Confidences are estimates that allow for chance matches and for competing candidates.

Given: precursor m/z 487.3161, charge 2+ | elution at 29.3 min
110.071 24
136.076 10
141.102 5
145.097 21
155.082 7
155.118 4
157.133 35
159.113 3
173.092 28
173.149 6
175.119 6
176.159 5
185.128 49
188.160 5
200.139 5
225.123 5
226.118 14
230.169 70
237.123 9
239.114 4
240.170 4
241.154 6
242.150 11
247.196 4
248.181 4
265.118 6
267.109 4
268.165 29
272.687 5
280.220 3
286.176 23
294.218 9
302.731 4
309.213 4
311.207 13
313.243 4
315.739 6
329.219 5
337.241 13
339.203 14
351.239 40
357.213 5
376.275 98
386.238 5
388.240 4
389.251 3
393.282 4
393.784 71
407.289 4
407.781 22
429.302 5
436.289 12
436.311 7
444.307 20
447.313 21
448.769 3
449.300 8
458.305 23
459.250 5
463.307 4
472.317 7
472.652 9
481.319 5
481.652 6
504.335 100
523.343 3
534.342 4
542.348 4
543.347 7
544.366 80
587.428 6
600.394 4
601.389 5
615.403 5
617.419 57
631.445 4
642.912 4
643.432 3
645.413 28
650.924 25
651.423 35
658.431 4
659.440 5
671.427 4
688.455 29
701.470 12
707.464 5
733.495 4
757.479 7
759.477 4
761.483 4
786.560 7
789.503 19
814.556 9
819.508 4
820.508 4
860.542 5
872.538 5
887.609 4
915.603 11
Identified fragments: {"a2": 157.133, "b2": 185.128, "cleaved tag": 230.169, "b3-H2O": 268.165, "b3": 286.176, "a4": 329.219, "b4-H2O": 339.203, "b4": 357.213, "y1": 376.275, "y2": 504.335, "y3-NH3": 600.394, "y3": 617.419, "y4-NH3": 671.427, "y4": 688.455, "y5": 789.503, "y6": 860.542}
Best candidate: LATALQK[TMT6plex] (very strong, 98%)
Modified residues: a TMT 6/10/11-plex tag on K7
Chemical formula: C41[13C]4H81N10[15N]O12
Backbone bonds with an ion: 6 of 6
Residues whose order the peaks leave open: none

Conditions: Sample species: Mus musculus. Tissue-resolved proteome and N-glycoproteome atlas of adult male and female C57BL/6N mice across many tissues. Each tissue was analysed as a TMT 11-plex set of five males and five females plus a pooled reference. Conditions of this sample: strain: C57BL/6N; sex: male and female mixed in TMT set. Digestion of the proteins employed trypsin. The instrument in this experiment was Orbitrap Exploris 240; ions were fragmented by HCD.